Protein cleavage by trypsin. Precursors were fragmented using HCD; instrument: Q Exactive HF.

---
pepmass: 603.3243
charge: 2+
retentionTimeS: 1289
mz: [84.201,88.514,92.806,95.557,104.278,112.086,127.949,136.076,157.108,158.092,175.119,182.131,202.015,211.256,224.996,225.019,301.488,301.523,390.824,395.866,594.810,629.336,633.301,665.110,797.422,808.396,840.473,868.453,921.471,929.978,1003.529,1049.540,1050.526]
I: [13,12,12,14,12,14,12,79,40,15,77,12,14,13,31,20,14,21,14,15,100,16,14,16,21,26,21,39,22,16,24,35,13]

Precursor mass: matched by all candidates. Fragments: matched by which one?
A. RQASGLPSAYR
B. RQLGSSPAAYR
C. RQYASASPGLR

B fits best. Matching b and y ions: 5 for A, 7 for B and 3 for C.

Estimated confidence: 0.99
Peak identities: 594.810: parent-NH3²⁺, 136.076: Imm-Y, 175.119: y1, 157.108: y1-H2O, 868.453: b9, 1049.540: y10, 808.396: y8, 921.471: y9, 797.422: b8, 840.473: a9, 629.336: b6, 158.092: y1-NH3, 112.086: Imm-R-NH3